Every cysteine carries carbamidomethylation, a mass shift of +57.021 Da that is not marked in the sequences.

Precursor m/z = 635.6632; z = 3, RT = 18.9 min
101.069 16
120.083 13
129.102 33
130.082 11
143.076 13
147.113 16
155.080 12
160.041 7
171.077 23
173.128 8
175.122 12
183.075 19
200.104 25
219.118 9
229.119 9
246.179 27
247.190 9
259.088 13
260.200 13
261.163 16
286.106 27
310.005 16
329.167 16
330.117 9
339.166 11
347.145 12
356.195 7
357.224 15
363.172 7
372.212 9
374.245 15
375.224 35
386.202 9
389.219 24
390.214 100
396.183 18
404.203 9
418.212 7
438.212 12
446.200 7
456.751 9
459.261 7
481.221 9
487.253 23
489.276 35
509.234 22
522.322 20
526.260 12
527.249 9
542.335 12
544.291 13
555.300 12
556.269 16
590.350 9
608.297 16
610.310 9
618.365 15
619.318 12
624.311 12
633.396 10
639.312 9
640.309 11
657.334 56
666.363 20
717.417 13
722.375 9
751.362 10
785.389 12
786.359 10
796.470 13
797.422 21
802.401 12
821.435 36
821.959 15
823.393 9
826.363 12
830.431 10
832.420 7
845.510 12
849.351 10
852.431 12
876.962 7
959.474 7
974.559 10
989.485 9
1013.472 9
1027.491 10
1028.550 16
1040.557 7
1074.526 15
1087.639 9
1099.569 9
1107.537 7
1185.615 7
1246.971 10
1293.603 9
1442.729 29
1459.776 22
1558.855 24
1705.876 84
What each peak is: [(147.113, "y1"), (260.200, "y2"), (717.417, "y6"), (845.510, "y7"), (974.559, "y8"), (1087.639, "y9"), (666.363, "y11 2+"), (1459.776, "y12"), (1558.855, "y13"), (1705.876, "y14"), (200.104, "b2"), (347.145, "b3"), (446.200, "b4"), (823.393, "b14 2+"), (129.102, "y1-H2O"), (372.212, "y3-NH3"), (1442.729, "y12-NH3"), (183.075, "b2-NH3"), (330.117, "b3-NH3"), (639.312, "b6-CH4SO"), (418.212, "a4")]
Call: AQM(ox)VQEDLEKTRAELK (confidence 99%)
Elemental formula: C79H137N23O29S | Theoretical neutral mass: 1903.9673 Da | Intensity explained: 25% | Bonds covered: 10 of 15 | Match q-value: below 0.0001 | From protein: Moesin (MSN, P26038) | Residues: 449-464 | Taxon: Homo sapiens | Observed mass: 1903.968 Da

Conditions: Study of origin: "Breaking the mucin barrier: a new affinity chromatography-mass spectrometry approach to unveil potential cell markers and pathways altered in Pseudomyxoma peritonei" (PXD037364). Organisms in this study: Homo sapiens and Trypanosoma cruzi cruzi. Enzyme used for proteolysis: trypsin. The peptides were measured on TripleTOF 6600.